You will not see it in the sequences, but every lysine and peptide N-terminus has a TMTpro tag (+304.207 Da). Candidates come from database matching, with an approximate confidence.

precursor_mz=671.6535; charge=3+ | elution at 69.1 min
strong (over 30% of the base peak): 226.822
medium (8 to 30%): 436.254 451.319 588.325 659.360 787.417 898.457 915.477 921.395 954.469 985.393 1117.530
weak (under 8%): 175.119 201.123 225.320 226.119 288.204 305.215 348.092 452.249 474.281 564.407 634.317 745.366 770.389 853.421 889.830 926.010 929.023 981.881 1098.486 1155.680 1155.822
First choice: MM(ox)DDGDLQQANWLR (0.70); else M(ox)MDDGDLQQANWLR (0.30)
Same sequence; the site is what is uncertain.
Source protein: GTP pyrophosphokinase (Bd1570, Q6MMQ6) | Location: 361-374 | Protein's organism: Bdellovibrio bacteriovorus
Peak labels for the leading candidate: 175.12 = y(1), 288.20 = y(2), 474.28 = y(3), 588.33 = y(4), 659.36 = y(5), 787.42 = y(6), 915.48 = y(7), 436.25 = b(1), 985.39 = b(6), 1098.49 = b(7), 770.39 = y(6)-NH3, 898.46 = y(7)-NH3, 634.32 = b(3)-CH4SO, 921.40 = b(6)-CH4SO, 305.22 = intact tag

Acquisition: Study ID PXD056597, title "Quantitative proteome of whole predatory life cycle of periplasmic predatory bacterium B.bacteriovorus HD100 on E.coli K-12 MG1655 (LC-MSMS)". The sample was prepared from Bdellovibrio bacteriovorus HD100. Conditions of this sample: strain: HD100 and K-12 MG1655; material: cell pellet; genotype: wild type; medium: Ca/HEPES buffer. The proteins had been digested by trypsin. Source instrument: Orbitrap Fusion Lumos.